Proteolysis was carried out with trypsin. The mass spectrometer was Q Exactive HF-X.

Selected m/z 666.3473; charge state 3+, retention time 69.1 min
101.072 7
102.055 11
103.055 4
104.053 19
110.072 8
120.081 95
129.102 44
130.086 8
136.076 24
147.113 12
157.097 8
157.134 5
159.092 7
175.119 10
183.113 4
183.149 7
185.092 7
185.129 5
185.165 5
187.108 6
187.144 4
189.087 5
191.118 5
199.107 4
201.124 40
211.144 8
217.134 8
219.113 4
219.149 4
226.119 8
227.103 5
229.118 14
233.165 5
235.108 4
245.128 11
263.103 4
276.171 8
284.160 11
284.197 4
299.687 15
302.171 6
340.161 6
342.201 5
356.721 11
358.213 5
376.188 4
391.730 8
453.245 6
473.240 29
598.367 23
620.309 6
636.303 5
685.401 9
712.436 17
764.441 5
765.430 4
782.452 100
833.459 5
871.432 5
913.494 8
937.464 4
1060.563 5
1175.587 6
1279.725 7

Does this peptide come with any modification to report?
No, none to report.

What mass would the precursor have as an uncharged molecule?
1996.020 Da, the result of (m/z minus 1.00728) times 3.

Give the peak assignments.
y(1) +R (175.119), y(5) (598.367), y(5)++ (299.687), y(6) +S (685.401), y(7) +P (782.452), y(7)++ (391.730), y(8) +M (913.494), y(9) +F (1060.563), y(10) +D (1175.587), b(2) +TS (189.087), b(3) +I (302.171), b(8) (937.464), y(7)-H2O (764.441), y(7)-NH3 (765.430), b(3)-H2O (284.160), int. PS-CO (157.097), int. SI-H2O (183.113), int. PS (185.092), int. SI (201.124), int. PF-CO (217.134), int. PQ (226.119), int. LD (229.118), int. DF-CO (235.108), int. PF (245.128), int. DF (263.103), int. PFL (358.213), int. FLD (376.188), int. PFLD (473.240), int. PFLDF (620.309), imm. Q (101.072), imm. M (104.053), imm. F (120.081), imm. Y (136.076)

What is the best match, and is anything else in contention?
TSIYPFLDFMPSPQVVR
ID confidence: very strong

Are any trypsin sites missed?
Missed cleavages: none.